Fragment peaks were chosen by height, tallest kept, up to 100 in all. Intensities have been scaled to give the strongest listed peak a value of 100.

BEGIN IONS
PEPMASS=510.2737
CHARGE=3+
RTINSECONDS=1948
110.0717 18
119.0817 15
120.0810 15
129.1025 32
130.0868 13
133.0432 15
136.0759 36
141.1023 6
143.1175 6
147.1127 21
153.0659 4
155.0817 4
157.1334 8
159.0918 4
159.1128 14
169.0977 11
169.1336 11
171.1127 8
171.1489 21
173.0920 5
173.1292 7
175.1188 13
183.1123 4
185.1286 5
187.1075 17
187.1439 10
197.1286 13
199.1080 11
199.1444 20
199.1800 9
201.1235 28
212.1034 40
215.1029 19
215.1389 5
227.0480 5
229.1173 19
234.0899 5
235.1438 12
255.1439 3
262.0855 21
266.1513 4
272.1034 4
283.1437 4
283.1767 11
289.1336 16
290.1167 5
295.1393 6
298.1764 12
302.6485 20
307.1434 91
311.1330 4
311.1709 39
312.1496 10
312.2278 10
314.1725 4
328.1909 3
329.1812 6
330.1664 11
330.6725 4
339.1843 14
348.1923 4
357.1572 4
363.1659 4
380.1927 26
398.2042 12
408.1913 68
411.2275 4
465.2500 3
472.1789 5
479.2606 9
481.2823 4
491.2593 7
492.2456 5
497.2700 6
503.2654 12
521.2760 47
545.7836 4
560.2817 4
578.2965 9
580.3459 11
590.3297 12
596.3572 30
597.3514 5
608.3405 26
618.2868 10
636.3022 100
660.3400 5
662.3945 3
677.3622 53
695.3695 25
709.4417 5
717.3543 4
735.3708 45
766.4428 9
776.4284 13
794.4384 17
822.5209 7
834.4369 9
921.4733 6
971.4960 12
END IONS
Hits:
- VPTPNVSVVDLTC[+57.0215]K - 99%
Formula: C66H113N17O22S; Theoretical neutral mass: 1527.7967 Da; Share of listed intensity explained: 71%; Bond coverage: 10 of 13
Assigned peaks:
y1: 147.1127
y2: 307.1434
y3: 408.1913
y4: 521.2760
y5: 636.3022
y6: 735.3708
y7: 834.4369
y8: 921.4733
b2: 197.1286
b3: 298.1764
b6: 608.3405
b7: 695.3695
b8: 794.4384
y1-H2O: 129.1025
y1-NH3: 130.0868
y2-H2O: 289.1336
y2-NH3: 290.1167
y4-H2O: 503.2654
y5-H2O: 618.2868
y6-H2O: 717.3543
b5-H2O: 491.2593
b5-NH3: 492.2456
b6-H2O: 590.3297
b7-H2O: 677.3622
b8-H2O: 776.4284
a2: 169.1336
a6: 580.3459
a8: 766.4428
internal-VS-CO: 159.1128
internal-VS-H2O: 169.0977
internal-PT-CO: 171.1127
internal-VV-CO: 171.1489
internal-VS: 187.1075
internal-LT-CO: 187.1439
internal-PT: 199.1080
internal-VV: 199.1444
internal-DL-CO: 201.1235
internal-PN: 212.1034
internal-VD: 215.1029
internal-LT: 215.1389
internal-DL: 229.1173
internal-TC[+57.0215]-CO: 234.0899
internal-TC[+57.0215]: 262.0855
internal-PNV: 311.1709
internal-VVD: 314.1725
internal-DLT: 330.1664
internal-PNVS: 398.2042
internal-PNVSV: 497.2700
immonium C(cam): 133.0432

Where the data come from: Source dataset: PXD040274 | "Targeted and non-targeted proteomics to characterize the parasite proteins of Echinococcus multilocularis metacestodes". Sample from Echinococcus multilocularis. Conditions of this sample: material: metacestode vesicle tissue; method: nanoLC C18, Q Exactive, data-dependent label-free. Proteolysis: trypsin. Ion dissociation was performed by HCD.